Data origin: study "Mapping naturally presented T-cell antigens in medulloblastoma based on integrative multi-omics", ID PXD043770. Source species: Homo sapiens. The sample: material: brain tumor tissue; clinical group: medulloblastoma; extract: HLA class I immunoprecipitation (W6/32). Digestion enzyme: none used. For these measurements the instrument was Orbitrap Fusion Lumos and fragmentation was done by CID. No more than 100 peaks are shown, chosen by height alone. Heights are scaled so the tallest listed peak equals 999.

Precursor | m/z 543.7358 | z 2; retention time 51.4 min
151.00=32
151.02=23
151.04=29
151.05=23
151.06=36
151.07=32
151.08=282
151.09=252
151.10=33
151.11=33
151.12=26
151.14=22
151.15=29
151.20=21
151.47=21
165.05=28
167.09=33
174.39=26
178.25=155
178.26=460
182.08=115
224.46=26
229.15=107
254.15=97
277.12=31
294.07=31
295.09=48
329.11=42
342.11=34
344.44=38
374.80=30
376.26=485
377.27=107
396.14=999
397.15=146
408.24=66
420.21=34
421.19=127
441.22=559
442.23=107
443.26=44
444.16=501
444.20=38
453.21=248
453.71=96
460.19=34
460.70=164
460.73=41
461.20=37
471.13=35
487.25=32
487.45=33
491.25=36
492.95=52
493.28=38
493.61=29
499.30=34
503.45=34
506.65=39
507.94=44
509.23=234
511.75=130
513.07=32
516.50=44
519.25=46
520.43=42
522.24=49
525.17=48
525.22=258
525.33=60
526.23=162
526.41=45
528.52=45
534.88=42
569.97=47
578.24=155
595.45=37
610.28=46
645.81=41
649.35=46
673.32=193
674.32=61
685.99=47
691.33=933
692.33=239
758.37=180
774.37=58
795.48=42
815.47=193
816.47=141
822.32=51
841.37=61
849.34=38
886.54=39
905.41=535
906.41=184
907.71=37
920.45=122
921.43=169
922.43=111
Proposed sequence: VFDDTITEM(ox)
Est. probability: 99%
Modified residues: oxidation on M9
Calculated mass: 1085.4587 Da
Explained intensity: 28%
Cleavages seen: 4 of 8
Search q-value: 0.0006
Protein match: Probable E3 ubiquitin-protein ligase HERC1 (HERC1, Q15751)
Position in protein: 4527-4535
Order not fixed by the main ion series: V1-D4, E8-M9
Explained peaks:
m/z 295.09: y2+
m/z 396.14: y3+
m/z 397.15: y3+ 13C
m/z 509.23: y4+
m/z 578.24: b5+
m/z 610.28: y5+
m/z 673.32: b6-H2O+
m/z 674.32: b6-H2O+ 13C
m/z 691.33: b6+
m/z 692.33: b6+ 13C
m/z 774.37: b7-H2O+
m/z 822.32: y7-H2O+